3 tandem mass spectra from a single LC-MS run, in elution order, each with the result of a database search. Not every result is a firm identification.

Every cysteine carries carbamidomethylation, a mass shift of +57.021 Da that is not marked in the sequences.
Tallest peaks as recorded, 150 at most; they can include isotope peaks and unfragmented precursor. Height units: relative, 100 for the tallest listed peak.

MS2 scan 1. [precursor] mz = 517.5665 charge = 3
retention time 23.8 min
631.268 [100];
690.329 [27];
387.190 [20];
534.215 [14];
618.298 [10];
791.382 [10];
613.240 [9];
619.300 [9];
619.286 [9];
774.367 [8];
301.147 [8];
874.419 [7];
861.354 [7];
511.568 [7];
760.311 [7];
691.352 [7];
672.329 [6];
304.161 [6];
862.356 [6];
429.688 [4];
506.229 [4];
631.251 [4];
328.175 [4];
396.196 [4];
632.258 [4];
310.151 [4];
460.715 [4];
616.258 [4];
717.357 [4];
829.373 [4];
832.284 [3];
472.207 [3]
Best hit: HHSLSGATEPDDER
Certainty: very likely
Peak labels: y2+ = 304.161, y4+ = 534.215, y5+ = 631.268, y6+ = 760.311, y7+ = 861.354, b6++ = 310.151, b7+ = 690.329, b8+ = 791.382, b8++ = 396.196, b9++ = 460.715, b6-H2O++ = 301.147, b8-H2O++ = 387.190, parent-H2O+++ = 511.568, y7+ iso1 = 862.356

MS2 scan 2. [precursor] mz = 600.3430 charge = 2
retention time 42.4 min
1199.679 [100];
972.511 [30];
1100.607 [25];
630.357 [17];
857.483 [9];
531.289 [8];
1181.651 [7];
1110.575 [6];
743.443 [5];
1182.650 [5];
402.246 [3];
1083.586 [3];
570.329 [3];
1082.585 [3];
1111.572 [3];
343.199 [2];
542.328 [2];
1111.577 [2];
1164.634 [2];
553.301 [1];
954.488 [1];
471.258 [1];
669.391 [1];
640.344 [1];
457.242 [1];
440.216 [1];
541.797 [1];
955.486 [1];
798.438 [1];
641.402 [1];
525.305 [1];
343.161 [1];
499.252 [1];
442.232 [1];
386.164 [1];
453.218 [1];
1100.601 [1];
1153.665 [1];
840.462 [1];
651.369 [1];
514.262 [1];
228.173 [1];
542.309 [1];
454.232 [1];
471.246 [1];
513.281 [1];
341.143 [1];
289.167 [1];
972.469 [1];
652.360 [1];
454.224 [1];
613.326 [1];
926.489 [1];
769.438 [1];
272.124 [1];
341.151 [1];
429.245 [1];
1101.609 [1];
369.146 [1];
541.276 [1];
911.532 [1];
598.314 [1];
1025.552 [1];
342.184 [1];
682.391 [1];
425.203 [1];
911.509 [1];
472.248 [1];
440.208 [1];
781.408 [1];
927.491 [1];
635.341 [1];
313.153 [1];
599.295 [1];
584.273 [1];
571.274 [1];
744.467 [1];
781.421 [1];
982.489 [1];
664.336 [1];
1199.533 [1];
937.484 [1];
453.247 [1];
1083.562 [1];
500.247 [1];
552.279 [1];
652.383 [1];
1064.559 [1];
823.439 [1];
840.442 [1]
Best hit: VKDNLVELNR
Certainty: near certain
Peak labels: y3+ = 402.246, y4+ = 531.289, y5+ = 630.357, y6+ = 743.443, y7+ = 857.483, y7++ = 429.245, y8+ = 972.511, y9+ = 1100.607, b2+ = 228.173, b3+ = 343.199, b4+ = 457.242, b5+ = 570.329, b6+ = 669.391, b7+ = 798.438, b9++ = 513.281, y4-NH3+ = 514.262, y5-NH3+ = 613.326, y7-NH3+ = 840.462, y9-NH3+ = 1083.586, y9-H2O++ = 541.797, b4-NH3+ = 440.216, b5-NH3+ = 553.301, b7-NH3+ = 781.408, a5+ = 542.328, a6+ = 641.402, parent+ = 1199.679, int DNL = 343.161, int DNLV = 442.232, int KDNL = 471.258, y9+ iso1 = 1101.609

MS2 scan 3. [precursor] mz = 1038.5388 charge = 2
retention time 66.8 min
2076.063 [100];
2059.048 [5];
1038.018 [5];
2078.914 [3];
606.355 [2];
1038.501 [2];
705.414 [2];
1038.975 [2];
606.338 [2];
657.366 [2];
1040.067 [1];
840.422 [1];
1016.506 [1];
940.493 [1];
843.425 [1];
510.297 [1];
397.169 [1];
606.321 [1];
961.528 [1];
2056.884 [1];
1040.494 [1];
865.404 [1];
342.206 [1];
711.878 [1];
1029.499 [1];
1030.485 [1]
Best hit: VPALEFTNQDGQAVSTASLK
Certainty: toss-up
Peak labels: y6+ = 606.338, y7+ = 705.414, y10+ = 961.528, b5+ = 510.297, b6+ = 657.366, parent+ = 2076.063

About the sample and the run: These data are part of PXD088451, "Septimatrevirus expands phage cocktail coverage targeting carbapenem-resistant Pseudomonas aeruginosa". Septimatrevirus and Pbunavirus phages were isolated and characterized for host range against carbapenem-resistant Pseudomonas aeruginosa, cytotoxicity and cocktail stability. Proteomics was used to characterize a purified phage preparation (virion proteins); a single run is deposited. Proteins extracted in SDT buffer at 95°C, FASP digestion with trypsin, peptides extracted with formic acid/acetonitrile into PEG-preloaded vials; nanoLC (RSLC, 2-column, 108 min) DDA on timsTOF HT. The proteins underwent trypsin digestion. Instrument for these spectra: timsTOF HT.